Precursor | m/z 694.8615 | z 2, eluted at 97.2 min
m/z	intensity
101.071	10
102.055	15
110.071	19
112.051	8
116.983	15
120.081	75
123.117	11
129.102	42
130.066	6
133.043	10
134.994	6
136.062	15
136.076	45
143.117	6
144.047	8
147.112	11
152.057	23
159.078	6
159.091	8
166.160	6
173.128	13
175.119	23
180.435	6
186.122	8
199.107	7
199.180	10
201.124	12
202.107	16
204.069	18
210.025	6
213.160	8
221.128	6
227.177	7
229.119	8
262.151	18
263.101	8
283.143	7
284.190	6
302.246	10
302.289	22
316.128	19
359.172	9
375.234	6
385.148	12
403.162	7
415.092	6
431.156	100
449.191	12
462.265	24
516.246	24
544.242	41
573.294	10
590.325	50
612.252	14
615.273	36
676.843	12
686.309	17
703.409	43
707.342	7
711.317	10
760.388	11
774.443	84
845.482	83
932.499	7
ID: [Gln->pyro-Glu]-QGFDLAAIQSLSR (confidence 99%)
Molecular formula: C61H97N17O20
Monoisotopic mass: 1387.7096 Da
Bonds covered: 10 of 12
Taxon: Ectocarpus siliculosus
Peak labels:
* 175.119 = y1
* 262.151 = y2
* 375.234 = y3
* 462.265 = y4
* 590.325 = y5
* 703.409 = y6
* 774.443 = y7
* 845.482 = y8
* 316.128 = b3
* 431.156 = b4
* 544.242 = b5
* 615.273 = b6
* 686.309 = b7
* 573.294 = y5-NH3
* 403.162 = a4
* 516.246 = a5
* 173.128 = int. SL-CO
* 201.124 = int. SL
* 229.119 = int. DL
* 263.101 = int. FD
* 101.071 = imm Q
* 120.081 = imm F

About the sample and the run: The sample is from Ectocarpus siliculosus. Sample details: strain: Ec32; material: histones from isolated nuclei; extract: acid-extracted histones, SDS-PAGE gel band, protease digest. The digesting enzyme was trypsin. Data were collected with HCD fragmentation on Q Exactive HF-X.